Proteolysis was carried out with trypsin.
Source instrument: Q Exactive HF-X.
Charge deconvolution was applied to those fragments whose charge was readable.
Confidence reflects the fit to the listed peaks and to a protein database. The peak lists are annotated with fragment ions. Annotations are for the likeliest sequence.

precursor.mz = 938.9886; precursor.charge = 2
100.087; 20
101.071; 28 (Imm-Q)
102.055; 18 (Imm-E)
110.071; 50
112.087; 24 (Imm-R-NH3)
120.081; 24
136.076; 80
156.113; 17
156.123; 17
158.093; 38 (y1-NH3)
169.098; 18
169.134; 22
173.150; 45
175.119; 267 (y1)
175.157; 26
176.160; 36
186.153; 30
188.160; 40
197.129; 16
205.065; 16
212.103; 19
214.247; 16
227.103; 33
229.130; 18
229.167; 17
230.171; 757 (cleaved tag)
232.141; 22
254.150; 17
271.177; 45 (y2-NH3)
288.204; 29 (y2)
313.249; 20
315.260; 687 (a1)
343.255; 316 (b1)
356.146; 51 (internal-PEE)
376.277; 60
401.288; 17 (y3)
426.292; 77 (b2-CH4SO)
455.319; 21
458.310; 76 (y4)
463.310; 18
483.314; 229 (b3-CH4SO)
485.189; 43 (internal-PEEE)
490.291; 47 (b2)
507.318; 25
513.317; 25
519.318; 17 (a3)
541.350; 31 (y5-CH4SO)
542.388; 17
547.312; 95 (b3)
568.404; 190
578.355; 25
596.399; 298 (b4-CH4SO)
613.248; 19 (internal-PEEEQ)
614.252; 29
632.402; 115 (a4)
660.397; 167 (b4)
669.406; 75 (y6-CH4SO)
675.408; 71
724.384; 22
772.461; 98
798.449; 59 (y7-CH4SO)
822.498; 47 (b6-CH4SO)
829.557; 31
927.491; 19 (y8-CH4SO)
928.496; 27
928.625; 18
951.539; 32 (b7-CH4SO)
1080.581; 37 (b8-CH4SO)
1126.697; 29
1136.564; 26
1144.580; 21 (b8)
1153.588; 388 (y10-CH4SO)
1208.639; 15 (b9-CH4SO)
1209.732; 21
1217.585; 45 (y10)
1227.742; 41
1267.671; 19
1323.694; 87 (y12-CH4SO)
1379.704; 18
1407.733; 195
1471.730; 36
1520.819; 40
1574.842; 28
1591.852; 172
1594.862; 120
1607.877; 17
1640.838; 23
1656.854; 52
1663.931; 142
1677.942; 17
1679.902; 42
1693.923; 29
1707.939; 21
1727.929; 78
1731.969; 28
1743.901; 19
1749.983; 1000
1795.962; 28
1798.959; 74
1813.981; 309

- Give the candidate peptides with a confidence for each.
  {"[TMT6plex]-IM[Oxidation]GIPEEEQM[Oxidation]GLLR": "almost certain, 99%"}

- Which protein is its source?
  Myosin-9 (MYH9, P35579), residues 328 to 341.

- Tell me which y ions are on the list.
  y1, y2, y3, y4 and y10.

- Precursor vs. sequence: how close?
  Compared with the calculated m/z (938.9891), the error amounts to -0.6 ppm.

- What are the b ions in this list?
  b1, b2, b3, b4 and b8.